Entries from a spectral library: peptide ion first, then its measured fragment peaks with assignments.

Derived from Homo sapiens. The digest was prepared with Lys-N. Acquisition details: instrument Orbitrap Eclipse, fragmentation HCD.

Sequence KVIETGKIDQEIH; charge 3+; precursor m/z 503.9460
120.08	7	?
129.10	100	?
130.05	4	?
136.07	11	?
147.08	4	?
156.08	53	y1
183.15	12	?
185.16	8	?
186.12	7	GK internal
197.16	6	?
202.08	4	?
203.07	7	?
211.14	4	b2-NH3
215.14	5	IE-CO internal
243.13	4	IE internal
244.13	6	?
261.97	4	?
269.16	11	y2
341.25	5	b3
373.13	4	DQE internal
430.26	11	?
470.24	3	?
498.27	8	precursor-NH3^3
520.77	10	y9^2
526.26	4	y4
546.29	5	?
576.29	6	y10-H2O^2
585.29	8	y10^2
641.29	15	y5
641.83	14	y11^2
691.36	5	y12^2
754.37	13	y6
756.46	5	b7
772.39	4	?
790.41	4	?
885.47	4	?
939.49	5	y8
1014.51	5	?
1040.53	5	y9
1169.58	5	y10
Confidence: 99%

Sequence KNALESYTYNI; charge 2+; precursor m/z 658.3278
120.08	17	?
129.10	56	?
132.10	10	y1
136.08	100	imm(Y)
141.10	8	?
155.12	7	?
200.14	8	?
212.09	15	?
228.13	6	y2-H2O
229.03	22	?
229.12	25	y2-NH3
237.12	16	?
246.14	26	y2
278.11	13	YN internal
334.14	8	?
346.17	11	?
556.30	13	b5
625.32	8	b6-H2O
643.34	17	b6
662.36	12	?
747.41	18	?
770.40	9	?
779.37	7	?
788.37	12	?
804.43	24	?
804.94	11	?
806.40	25	b7
823.39	8	?
823.88	21	?
825.95	15	?
839.94	20	?
873.42	17	?
889.45	33	b8-H2O
890.44	14	b8-NH3
907.45	34	b8
980.48	14	?
1052.50	11	b9-H2O
1070.52	9	b9
1184.55	9	b10
1185.54	21	?
Confidence: 99%